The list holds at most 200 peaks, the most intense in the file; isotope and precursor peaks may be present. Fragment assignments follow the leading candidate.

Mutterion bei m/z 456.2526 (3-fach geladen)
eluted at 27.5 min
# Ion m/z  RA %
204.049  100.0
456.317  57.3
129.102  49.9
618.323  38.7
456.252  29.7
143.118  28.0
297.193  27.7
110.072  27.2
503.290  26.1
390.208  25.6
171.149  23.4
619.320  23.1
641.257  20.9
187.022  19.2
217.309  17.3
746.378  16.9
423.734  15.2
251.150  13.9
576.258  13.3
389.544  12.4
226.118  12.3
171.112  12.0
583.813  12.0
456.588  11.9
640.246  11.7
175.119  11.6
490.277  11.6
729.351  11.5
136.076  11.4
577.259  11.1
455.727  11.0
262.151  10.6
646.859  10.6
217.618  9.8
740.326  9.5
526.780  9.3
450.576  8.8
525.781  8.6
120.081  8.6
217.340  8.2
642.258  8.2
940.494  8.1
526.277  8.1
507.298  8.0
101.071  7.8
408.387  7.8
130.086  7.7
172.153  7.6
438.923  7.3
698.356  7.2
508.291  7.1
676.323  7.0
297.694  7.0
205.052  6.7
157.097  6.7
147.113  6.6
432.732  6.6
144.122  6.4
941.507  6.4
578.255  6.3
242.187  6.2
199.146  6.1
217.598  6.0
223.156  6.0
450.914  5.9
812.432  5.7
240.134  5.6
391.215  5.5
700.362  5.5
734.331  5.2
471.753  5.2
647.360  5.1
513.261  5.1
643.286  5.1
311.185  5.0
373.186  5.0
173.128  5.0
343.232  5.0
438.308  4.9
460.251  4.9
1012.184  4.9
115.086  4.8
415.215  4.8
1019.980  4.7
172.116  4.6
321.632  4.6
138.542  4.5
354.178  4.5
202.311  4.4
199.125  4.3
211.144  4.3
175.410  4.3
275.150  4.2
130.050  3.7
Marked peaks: y1+ +R = 175.119; y2+ +S = 262.151; y3+ +Q = 390.208; y4+ +L = 503.290; y5+ +D = 618.323; y6+ +Q = 746.378; b2+ +HL = 251.150; b4+ +KE = 508.291; b5++ +I = 311.185; b7++ +QD = 432.732; y3-NH3+ = 373.186; y6-NH3+ = 729.351; b4-H2O+ = 490.277; b7-H2O++ = 423.734; a2+ = 223.156; p-NH3+++ = 450.576; p+++ = 456.252; Imm-Q = 101.071; Imm-H = 110.072; y3+ M+1 = 391.215; p-NH3+++ M+1 = 450.914; p+++ M+1 = 456.588
Suggested sequence: HLKEIQDLQSR (very high)
Elemental formula: C58H99N19O19; Monoisotopic mass: 1365.7365 Da; Precursor mass error: -0.4 ppm; Protein match: Serine/threonine-protein kinase WNK1 (Wnk1, P83741); Organism: Mus musculus

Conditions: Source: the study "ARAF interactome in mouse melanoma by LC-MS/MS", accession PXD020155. Sample origin: Mus musculus. Sample conditions: strain: NRAS-mutated mouse melanoma cells; material: cultured melanoma cells; medium: HAM F-12 with 10% fetal bovine serum; extract: anti-ARAF immunoprecipitation, on-bead tryptic digest. The proteins had been digested by trypsin. Measured on Q Exactive HF-X (HCD).